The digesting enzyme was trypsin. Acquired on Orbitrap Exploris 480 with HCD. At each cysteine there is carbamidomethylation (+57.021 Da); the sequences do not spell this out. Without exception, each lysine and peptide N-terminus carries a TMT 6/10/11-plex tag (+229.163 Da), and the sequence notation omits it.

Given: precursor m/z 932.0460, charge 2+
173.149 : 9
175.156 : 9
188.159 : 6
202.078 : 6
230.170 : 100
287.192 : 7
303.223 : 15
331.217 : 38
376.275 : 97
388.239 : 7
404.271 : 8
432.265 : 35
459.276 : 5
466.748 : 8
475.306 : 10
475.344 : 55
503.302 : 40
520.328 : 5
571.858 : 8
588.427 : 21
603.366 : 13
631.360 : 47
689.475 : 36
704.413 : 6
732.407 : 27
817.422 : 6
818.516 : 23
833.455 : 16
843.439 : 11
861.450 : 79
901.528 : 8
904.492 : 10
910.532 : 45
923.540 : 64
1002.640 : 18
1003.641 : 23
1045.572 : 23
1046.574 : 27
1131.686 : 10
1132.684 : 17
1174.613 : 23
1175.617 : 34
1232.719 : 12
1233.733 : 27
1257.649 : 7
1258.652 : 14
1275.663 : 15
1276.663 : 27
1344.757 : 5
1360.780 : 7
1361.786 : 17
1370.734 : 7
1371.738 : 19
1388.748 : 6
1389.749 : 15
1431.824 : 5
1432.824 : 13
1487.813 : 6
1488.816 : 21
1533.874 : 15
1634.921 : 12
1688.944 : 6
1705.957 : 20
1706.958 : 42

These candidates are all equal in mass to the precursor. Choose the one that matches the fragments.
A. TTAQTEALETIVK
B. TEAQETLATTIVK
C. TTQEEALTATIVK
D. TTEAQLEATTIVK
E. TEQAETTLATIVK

(A)
Matching b and y ions: 21 for A, 9 for B, 11 for C, 11 for D and 9 for E.

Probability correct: 0.99
Fragment assignments:
230.17 → intact tag
303.22 → a1
331.22 → b1
376.28 → y1
404.27 → a2
432.27 → b2
475.31 → a3
475.34 → y2
503.30 → b3
588.43 → y3
603.37 → a4
631.36 → b4
689.48 → y4
704.41 → a5
732.41 → b5
818.52 → y5
833.46 → a6
843.44 → b6-H2O
861.45 → b6
923.54 → precursor-NH3++
1002.64 → y7
1045.57 → b8
1046.57 → b8 M+1
1131.69 → y8
1174.61 → b9
1232.72 → y9
1257.65 → b10-H2O
1275.66 → b10
1360.78 → y10
1370.73 → b11-H2O
1388.75 → b11
1431.82 → y11
1487.81 → b12